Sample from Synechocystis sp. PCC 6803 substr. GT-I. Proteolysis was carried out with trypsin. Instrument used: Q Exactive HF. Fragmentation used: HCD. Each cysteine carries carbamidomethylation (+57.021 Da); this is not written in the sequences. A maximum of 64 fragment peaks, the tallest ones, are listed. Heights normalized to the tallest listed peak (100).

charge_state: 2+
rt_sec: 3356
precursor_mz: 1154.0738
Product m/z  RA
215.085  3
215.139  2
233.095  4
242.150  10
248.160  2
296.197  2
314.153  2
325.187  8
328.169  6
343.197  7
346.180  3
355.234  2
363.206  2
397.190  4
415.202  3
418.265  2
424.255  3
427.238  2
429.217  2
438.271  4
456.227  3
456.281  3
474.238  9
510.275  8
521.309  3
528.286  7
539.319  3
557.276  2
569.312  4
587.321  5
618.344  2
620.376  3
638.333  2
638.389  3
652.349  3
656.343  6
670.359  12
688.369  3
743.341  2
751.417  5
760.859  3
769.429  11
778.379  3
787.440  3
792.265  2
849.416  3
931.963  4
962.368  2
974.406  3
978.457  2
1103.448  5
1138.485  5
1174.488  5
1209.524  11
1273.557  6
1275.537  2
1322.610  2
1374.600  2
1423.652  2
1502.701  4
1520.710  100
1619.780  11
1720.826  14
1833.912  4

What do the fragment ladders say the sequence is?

The 2+ precursor ion, m/z 1154.0738, has neutral mass 2306.133 Da.

y ladder, read from the C-terminal end, beginning with water plus a proton (19.018):
y2 248.160: +229.142 = maybe K + T; order not shown
y4 418.265: +170.105 = maybe A + V, or G + L/I; order not shown
y6 618.344: +200.079 = maybe A + E; order not shown
y7 778.379: +160.035 = C(+57.02)
y8 849.416: +71.037 = A
y9 978.457: +129.041 = E
y10 1138.485: +160.028 = C(+57.02)
y11 1209.524: +71.039 = A
y12 1322.610: +113.086 = L/I
y13 1423.652: +101.042 = T
y14 1520.710: +97.058 = P
y15 1619.780: +99.070 = V
y16 1720.826: +101.046 = T
y17 1833.912: +113.086 = L/I
Interval from the last y ion to the full peptide (MH+): 473.23 = a gap of unknown composition

Start at 1.007 (a proton) and follow the b series from the N-terminus:
b2 233.095: +232.088 = maybe M + T; order not shown
b3 346.180: +113.085 = L/I
b4 474.238: +128.058 = Q
b5 587.321: +113.083 = L/I
b6 688.369: +101.048 = T
b7 787.440: +99.071 = V

Result: [gap 232.088]LQLTVPTLACEAC[gap 200.079][gap 170.105][gap 229.142], incomplete where a mass is shown. Any L could be I.

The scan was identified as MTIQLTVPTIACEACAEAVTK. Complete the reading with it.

The gap of 232.088 is MT, calculated 232.088.
The gap of 200.079 is AE, calculated 200.080.
The gap of 170.105 is AV, calculated 170.106.
The gap of 229.142 is TK, calculated 229.143.
Whole peptide: calculated 2306.132 Da, measured 2306.133.

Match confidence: 0.99
Interpreted peaks:
215.09 b2-H2O
215.14 internal TI
233.10 b2
242.15 internal IQ
248.16 y2
325.19 internal TIQ-H2O
328.17 b3-H2O
343.20 internal TIQ
346.18 b3
355.23 internal IQL
418.27 y4
456.23 b4-H2O
456.28 internal TIQL
474.24 b4
569.31 b5-H2O
587.32 b5
618.34 y6
670.36 b6-H2O
688.37 b6
760.86 y14(2+)
769.43 b7-H2O
778.38 y7
787.44 b7
849.42 y8
978.46 y9
1138.49 y10
1209.52 y11
1322.61 y12
1423.65 y13
1502.70 y14-H2O
1520.71 y14
1619.78 y15
1720.83 y16
1833.91 y17